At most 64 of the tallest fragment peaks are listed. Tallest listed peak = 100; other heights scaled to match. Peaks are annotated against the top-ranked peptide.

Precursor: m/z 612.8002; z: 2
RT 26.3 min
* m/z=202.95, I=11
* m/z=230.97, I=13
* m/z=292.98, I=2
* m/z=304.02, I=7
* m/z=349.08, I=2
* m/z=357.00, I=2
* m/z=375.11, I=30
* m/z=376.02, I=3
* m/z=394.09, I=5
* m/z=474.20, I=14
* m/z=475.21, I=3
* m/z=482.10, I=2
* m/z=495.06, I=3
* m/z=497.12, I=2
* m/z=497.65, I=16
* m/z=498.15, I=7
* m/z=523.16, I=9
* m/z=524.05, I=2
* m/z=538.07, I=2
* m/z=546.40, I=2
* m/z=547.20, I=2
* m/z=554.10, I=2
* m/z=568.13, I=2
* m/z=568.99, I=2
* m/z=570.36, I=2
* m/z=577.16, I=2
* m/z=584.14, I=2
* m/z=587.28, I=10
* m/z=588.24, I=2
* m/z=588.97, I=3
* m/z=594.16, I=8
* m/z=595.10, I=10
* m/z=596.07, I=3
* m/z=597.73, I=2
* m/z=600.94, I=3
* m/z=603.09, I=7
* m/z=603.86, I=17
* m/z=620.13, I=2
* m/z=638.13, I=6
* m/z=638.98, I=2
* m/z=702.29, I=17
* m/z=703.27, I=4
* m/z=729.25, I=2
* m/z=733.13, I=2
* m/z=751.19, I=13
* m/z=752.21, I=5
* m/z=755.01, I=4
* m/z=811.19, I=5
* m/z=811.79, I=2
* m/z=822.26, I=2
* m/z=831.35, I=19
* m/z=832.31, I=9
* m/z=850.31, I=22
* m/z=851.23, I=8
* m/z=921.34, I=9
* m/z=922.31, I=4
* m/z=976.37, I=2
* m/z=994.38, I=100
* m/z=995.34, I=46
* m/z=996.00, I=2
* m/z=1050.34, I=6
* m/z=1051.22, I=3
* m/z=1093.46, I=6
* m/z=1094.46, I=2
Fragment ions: 304.02: y2 +ER | 375.11: y3 +A | 474.20: y4 +V | 587.28: y5 +L | 702.29: y6 +D | 831.35: y7 +E | 994.38: y8 +Y | 497.65: y8^2 | 1093.46: y9 +V | 230.97: b2 +MV | 394.09: b3 +Y | 523.16: b4 +E | 638.13: b5 +D | 751.19: b6 +L | 850.31: b7 +V | 921.34: b8 +A | 1050.34: b9 +E | 976.37: y8-H2O | 620.13: b5-H2O | 202.95: a2 | 495.06: a4 | 822.26: a7 | 603.86: prec-H2O^2 | 475.21: y4 iso1 | 524.05: b4 iso1 | 588.24: y5 iso1 | 638.98: b5 iso1 | 703.27: y6 iso1 | 752.21: b6 iso1 | 851.23: b7 iso1 | 922.31: b8 iso1 | 995.34: y8 iso1 | 1051.22: b9 iso1 | 1094.46: y9 iso1
Ranked matches:
#1 MVYEDLVAER - very high
PTMs: none; Chemical formula: C53H85N13O18S; Monoisotopic mass: 1223.5856 Da; Explained intensity: 81%; Cleavages seen: 9 of 9; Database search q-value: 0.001; Neutral mass: 1223.586 Da; Order not shown by the fragments: none

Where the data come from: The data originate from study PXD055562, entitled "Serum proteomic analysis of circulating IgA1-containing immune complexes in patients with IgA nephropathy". Sample conditions: organism: Homo sapiens; material: blood serum; extract: polymeric IgA1 fraction. The peptides result from digestion with trypsin. The mass spectrometer used for acquisition was LTQ Orbitrap Velos. Low-resolution MS/MS; allow 0.5 m/z on fragment masses.